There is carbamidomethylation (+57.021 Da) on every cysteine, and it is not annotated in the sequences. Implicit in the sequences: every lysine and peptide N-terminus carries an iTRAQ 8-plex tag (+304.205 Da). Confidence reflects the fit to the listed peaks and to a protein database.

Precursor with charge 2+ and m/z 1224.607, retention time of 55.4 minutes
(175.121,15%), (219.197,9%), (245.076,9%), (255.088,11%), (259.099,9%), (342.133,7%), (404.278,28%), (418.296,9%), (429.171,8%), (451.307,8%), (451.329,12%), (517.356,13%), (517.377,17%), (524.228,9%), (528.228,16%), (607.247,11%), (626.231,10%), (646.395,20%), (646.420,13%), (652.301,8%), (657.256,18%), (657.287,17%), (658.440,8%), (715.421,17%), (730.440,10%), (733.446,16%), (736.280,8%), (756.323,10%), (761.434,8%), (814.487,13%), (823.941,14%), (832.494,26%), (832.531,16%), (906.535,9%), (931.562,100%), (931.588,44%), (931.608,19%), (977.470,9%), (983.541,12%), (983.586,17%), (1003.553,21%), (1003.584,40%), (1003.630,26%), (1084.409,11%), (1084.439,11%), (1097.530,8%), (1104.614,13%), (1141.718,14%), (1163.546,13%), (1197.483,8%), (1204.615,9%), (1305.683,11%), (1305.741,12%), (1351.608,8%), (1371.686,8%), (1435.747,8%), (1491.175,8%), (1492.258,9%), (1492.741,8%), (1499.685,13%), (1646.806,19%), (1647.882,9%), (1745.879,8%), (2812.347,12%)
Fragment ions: y9 at 1003.584, y15 at 1646.806, y1 at 175.121, y10 at 1104.614, y12 at 1305.741, y8 at 906.535, y16 at 1745.879
Peptide: DDPAVPDESNTPTFASVILR
Match confidence: high
Formula: C100[13C]7H170N27[15N]O37
Theoretical neutral mass: 2447.2487 Da
Intensity explained: 12%
Bond coverage: 7 of 19

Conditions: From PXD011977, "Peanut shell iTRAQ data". Taxon: Arachis hypogaea. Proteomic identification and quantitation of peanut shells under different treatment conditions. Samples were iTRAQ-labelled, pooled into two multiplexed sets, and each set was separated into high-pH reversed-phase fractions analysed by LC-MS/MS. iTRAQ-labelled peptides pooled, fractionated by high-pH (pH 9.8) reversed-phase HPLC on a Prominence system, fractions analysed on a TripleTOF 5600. Sample conditions: run type: fraction series; material: shell; extract: high-pH reversed-phase peptide fraction; itraq channels: mixed treatment conditions. Digestion: trypsin. Data were collected on TripleTOF 5600.